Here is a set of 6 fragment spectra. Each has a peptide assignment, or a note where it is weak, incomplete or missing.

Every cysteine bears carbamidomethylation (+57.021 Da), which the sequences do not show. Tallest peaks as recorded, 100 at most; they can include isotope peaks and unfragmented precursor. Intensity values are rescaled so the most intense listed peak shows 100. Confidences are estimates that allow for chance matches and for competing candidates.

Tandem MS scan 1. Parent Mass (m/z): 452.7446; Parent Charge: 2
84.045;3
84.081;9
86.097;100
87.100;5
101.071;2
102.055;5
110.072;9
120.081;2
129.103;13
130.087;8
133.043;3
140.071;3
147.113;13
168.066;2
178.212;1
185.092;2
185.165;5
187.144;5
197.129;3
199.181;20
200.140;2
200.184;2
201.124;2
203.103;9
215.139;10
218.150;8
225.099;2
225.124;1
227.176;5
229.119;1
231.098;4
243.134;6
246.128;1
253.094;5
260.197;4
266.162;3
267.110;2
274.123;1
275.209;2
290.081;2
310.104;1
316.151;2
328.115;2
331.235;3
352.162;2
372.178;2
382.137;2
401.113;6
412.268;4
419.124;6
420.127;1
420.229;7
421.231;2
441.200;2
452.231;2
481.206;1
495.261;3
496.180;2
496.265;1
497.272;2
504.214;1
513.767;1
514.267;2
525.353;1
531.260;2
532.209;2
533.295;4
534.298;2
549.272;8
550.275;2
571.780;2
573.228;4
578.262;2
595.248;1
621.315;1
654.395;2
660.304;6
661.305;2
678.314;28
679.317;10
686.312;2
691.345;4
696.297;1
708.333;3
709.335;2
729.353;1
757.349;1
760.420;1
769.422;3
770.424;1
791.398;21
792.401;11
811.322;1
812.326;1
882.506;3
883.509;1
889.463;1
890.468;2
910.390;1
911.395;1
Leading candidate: ILEECLK (0.99)
Theoretical neutral mass: 903.4736 Da; Neutral mass: 903.475 Da
Ion assignments:
147.113: y1
260.197: y2
420.229: y3
549.272: y4
678.314: y5
791.398: y6
227.176: b2
129.103: y1-H2O
130.087: y1-NH3
531.260: y4-H2O
660.304: y5-H2O
199.181: a2
215.139: internal-LE-CO
225.124: internal-LE-H2O
243.134: internal-LE
246.128: internal-CL-CO
274.123: internal-CL
290.081: internal-EC
372.178: internal-LEE
401.113: internal-EEC-H2O
419.124: internal-EEC
532.209: internal-LEEC
84.045: imm. E-H2O
84.081: imm. K-NH3
86.097: imm. L/I
102.055: imm. E
133.043: imm. C(cam)
87.100: imm. L/I M+1
200.184: a2 M+1
420.127: internal-EEC M+1
421.231: y3 M+1
550.275: y4 M+1
661.305: y5-H2O M+1
679.317: y5 M+1
792.401: y6 M+1

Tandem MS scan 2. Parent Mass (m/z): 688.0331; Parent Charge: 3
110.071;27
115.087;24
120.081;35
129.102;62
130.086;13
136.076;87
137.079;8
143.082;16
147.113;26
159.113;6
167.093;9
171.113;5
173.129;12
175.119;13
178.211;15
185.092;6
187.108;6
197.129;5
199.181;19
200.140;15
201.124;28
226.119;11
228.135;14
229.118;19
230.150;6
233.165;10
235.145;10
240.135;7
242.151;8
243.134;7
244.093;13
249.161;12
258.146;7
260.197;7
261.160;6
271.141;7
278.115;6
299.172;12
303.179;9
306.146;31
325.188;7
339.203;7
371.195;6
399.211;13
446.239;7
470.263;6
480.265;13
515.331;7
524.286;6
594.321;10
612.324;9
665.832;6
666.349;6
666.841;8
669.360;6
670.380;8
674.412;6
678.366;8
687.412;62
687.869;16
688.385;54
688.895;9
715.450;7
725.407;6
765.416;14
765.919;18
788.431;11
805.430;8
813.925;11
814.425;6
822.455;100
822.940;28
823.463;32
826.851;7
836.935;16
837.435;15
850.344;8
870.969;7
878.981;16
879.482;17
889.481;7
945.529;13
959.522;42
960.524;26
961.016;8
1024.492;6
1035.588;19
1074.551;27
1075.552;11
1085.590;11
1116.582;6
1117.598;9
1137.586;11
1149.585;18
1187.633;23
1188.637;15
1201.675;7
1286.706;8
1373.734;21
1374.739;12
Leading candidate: [Acetyl]-VYIN[Deamidated]GVSVIDHPINVHSR (0.50) / [Acetyl]-VYINGVSVIDHPINVHSR picked at isotope +1 (0.45)
A deamidated peptide is hard to tell from a heavier isotope of the unmodified one.
Neutral mass: 2061.077 Da
Ion assignments, assuming the first:
175.119: y1
399.211: y3
612.324: y5
725.407: y6
822.455: y7
959.522: y8
480.265: y8(2+)
1074.551: y9
1187.633: y10
594.321: y10(2+)
1286.706: y11
1373.734: y12
765.416: y14(2+)
822.940: y15(2+)
805.430: y7-NH3
678.366: y12-H2O(2+)
813.925: y15-H2O(2+)
870.969: y16-NH3(2+)
325.188: internal-PIN
110.071: imm. H
136.076: imm. Y
137.079: imm. Y M+1
765.919: y14(2+) M+1
814.425: y15-H2O(2+) M+1
823.463: y7 M+1
960.524: y8 M+1
1075.552: y9 M+1
1188.637: y10 M+1
1374.739: y12 M+1

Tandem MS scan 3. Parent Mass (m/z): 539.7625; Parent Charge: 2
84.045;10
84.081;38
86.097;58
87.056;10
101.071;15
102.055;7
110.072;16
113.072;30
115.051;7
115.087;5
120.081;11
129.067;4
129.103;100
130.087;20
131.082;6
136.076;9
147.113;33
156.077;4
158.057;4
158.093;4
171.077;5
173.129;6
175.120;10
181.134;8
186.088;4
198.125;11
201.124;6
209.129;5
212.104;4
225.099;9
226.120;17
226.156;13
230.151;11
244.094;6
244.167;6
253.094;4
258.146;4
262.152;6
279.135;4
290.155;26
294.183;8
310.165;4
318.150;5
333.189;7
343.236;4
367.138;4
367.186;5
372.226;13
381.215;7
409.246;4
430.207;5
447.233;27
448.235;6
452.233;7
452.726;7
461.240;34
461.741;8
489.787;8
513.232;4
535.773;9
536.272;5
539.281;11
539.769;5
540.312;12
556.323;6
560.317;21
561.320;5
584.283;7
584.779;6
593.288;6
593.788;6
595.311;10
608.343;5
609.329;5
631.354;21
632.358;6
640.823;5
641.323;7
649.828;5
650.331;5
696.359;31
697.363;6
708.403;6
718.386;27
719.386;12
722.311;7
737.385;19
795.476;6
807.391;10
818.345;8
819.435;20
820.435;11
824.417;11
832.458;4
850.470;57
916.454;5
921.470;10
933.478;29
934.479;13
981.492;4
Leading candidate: [Acetyl]-NPQTGEYVK picked at isotope +1 (0.85)
Theoretical neutral mass: 1076.5138 Da; Neutral mass: 1077.510 Da (M+1 peak)
Ion assignments:
147.113: y1
409.246: y3
595.311: y5
696.359: y6
824.417: y7
921.470: y8
461.240: y8(2+)
129.103: y1-H2O
130.087: y1-NH3
807.391: y7-NH3
452.233: y8-H2O(2+)
452.726: y8-NH3(2+)
129.067: a1
226.120: a2
84.045: imm. E-H2O
84.081: imm. K-NH3
87.056: imm. N
101.071: imm. Q
102.055: imm. E
136.076: imm. Y
461.741: y8(2+) M+1
697.363: y6 M+1

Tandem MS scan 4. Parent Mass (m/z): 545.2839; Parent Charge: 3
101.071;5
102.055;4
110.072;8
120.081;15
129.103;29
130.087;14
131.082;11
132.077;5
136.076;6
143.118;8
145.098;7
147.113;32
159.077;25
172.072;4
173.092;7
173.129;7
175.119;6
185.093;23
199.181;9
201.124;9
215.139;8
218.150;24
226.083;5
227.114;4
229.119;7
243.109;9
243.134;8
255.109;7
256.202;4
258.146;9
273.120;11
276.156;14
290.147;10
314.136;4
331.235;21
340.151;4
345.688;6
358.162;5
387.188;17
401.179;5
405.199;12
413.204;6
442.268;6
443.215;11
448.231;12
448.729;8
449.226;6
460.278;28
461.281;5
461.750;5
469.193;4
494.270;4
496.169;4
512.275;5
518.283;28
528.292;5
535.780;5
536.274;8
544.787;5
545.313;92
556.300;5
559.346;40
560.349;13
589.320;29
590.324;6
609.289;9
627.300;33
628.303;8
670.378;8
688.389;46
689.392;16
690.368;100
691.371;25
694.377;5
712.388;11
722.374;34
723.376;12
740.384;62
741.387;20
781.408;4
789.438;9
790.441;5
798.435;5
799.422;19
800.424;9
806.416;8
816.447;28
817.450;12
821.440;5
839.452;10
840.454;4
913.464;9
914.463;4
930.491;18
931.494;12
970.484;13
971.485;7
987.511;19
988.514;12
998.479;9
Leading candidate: [Acetyl]-EFLLTGNQEVELAK picked at isotope +1 (0.50) / [Acetyl]-EFLLTGN[Deamidated]QEVELAK (0.40)
A deamidated peptide is hard to tell from a heavier isotope of the unmodified one.
Neutral mass: 1632.830 Da (M+1 peak)
Ion assignments, assuming the first:
147.113: y1
218.150: y2
331.235: y3
460.278: y4
559.346: y5
688.389: y6
816.447: y7
930.491: y8
987.511: y9
129.103: y1-H2O
130.087: y1-NH3
201.124: y2-NH3
442.268: y4-H2O
670.378: y6-H2O
798.435: y7-H2O
913.464: y8-NH3
970.484: y9-NH3
535.780: y10-H2O(2+)
536.274: y10-NH3(2+)
255.109: internal-TGN-H2O
273.120: internal-TGN
340.151: internal-EVE-H2O
358.162: internal-EVE
401.179: internal-TGNQ
101.071: imm. Q
102.055: imm. E
120.081: imm. F
461.281: y4 M+1
560.349: y5 M+1
689.392: y6 M+1
817.450: y7 M+1
914.463: y8-NH3 M+1
931.494: y8 M+1
971.485: y9-NH3 M+1
988.514: y9 M+1

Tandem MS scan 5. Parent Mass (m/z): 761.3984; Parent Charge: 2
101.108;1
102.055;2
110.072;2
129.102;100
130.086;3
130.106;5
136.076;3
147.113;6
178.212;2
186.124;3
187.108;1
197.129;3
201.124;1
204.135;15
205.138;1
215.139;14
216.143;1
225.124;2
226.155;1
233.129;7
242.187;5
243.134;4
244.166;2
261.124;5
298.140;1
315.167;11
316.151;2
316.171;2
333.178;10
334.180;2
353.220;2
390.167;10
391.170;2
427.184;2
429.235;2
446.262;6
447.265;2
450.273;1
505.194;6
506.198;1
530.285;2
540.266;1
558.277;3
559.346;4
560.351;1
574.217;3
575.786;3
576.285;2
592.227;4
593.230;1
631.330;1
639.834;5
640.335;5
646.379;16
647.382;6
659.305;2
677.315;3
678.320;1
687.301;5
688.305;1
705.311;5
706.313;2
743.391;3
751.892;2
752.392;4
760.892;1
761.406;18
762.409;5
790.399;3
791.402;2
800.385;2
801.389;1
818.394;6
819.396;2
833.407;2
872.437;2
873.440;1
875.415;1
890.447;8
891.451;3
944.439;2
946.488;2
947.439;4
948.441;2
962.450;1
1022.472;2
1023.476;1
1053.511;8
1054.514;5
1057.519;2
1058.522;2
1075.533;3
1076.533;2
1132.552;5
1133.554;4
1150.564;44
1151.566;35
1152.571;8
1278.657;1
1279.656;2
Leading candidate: ELKPYEN[Deamidated]SLIEGK picked at isotope +1 (0.99)
Theoretical neutral mass: 1519.7770 Da; Neutral mass: 1520.782 Da (M+1 peak)
Ion assignments:
147.113: y1
204.135: y2
333.178: y3
446.262: y4
559.346: y5
646.379: y6
890.447: y8
1053.511: y9
1150.564: y10
575.786: y10(2+)
1278.657: y11
639.834: y11(2+)
243.134: b2
875.415: b7
962.450: b8
1075.533: b9
129.102: y1-H2O
130.086: y1-NH3
186.124: y2-H2O
187.108: y2-NH3
315.167: y3-H2O
316.151: y3-NH3
429.235: y4-NH3
743.391: y7-H2O
872.437: y8-H2O
1132.552: y10-H2O
225.124: b2-H2O
353.220: b3-H2O
450.273: b4-H2O
944.439: b8-H2O
1057.519: b9-H2O
102.055: a1
215.139: a2
751.892: precursor-H2O(2+)
760.892: precursor(2+)
201.124: internal-SL
226.155: internal-KP
233.129: internal-PY-CO
242.187: internal-LK
261.124: internal-PY
390.167: internal-PYE
505.194: internal-PYEN[Deamidated]
592.227: internal-PYEN[Deamidated]S
705.311: internal-PYEN[Deamidated]SL
101.108: imm. K
136.076: imm. Y
130.106: y1-H2O M+1
205.138: y2 M+1
216.143: a2 M+1
316.171: y3-H2O M+1
334.180: y3 M+1
391.170: internal-PYE M+1
447.265: y4 M+1
506.198: internal-PYEN[Deamidated] M+1
560.351: y5 M+1
576.285: y10(2+) M+1
593.230: internal-PYEN[Deamidated]S M+1
640.335: y11(2+) M+1
647.382: y6 M+1
706.313: internal-PYEN[Deamidated]SL M+1
752.392: precursor-H2O(2+) M+1
761.406: precursor(2+) M+1
873.440: y8-H2O M+1
891.451: y8 M+1
1054.514: y9 M+1
1058.522: b9-H2O M+1
1076.533: b9 M+1
1133.554: y10-H2O M+1
1151.566: y10 M+1
1152.571: y10 M+2
1279.656: y11 M+1

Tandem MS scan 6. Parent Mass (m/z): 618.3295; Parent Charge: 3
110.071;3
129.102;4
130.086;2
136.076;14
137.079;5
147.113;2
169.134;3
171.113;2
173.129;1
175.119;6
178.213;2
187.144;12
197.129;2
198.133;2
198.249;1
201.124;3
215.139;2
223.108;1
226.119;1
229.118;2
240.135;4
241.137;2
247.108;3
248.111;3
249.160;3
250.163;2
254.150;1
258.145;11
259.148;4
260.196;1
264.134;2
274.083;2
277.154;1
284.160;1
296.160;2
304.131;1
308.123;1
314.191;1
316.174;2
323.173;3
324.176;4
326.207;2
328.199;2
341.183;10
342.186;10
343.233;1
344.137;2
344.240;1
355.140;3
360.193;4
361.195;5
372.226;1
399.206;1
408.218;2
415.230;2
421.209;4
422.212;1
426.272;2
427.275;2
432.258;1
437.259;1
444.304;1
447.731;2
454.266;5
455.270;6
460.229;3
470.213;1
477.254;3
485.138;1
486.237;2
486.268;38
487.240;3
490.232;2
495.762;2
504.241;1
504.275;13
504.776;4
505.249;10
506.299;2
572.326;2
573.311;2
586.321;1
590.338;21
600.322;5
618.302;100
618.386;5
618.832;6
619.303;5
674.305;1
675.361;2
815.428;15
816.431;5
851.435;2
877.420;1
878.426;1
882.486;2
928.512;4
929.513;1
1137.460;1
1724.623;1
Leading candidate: unassigned
Neutral mass: 1851.967 Da

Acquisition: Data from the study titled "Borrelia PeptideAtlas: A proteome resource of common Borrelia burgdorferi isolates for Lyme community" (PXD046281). Origin (species): Borreliella burgdorferi. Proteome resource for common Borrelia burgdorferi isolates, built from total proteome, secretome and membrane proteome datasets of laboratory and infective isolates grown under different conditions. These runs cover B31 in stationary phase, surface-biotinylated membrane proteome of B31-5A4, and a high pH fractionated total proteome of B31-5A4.